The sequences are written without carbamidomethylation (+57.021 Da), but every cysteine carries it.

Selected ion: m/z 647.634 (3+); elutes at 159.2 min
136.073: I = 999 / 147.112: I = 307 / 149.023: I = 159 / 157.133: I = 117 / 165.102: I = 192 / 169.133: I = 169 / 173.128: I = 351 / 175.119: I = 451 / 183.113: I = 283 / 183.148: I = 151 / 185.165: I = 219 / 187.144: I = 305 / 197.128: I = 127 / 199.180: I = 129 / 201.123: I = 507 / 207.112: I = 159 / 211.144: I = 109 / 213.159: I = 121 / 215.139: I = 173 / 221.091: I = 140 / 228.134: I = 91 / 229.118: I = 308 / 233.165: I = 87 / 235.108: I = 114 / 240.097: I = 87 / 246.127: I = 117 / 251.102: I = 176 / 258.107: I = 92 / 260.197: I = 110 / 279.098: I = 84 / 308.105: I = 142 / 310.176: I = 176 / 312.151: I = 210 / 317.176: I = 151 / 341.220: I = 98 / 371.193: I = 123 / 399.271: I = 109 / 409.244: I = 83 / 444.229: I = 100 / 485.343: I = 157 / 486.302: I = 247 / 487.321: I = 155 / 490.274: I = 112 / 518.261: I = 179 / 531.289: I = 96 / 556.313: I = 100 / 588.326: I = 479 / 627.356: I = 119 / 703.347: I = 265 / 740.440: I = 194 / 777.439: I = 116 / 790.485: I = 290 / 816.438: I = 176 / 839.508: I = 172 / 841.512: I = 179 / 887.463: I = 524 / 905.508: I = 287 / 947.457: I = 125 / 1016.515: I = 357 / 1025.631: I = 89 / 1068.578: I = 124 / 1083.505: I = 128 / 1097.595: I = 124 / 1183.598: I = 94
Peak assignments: 887.463 [y7], 588.326 [y4], 175.119 [y1], 1016.515 [y8], 703.347 [y5], 816.438 [y6], 308.105 [b2]
Plausible peptides: {"FCLACCIEALDYLHR": "99%"}
PTMs: only the fixed ones
Cleavages seen: 7 of 14
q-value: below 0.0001
From protein: cGMP-dependent protein kinase 1 (cGK1, E7BBH9)
Taxon: Schistosoma mansoni
Precursor neutral mass: 1939.880 Da

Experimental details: Sample organism: Schistosoma mansoni. Conditions of this sample: material: male posterior third (back end); time: adult, 45 days after mouse infection; sex: male. Protease: trypsin.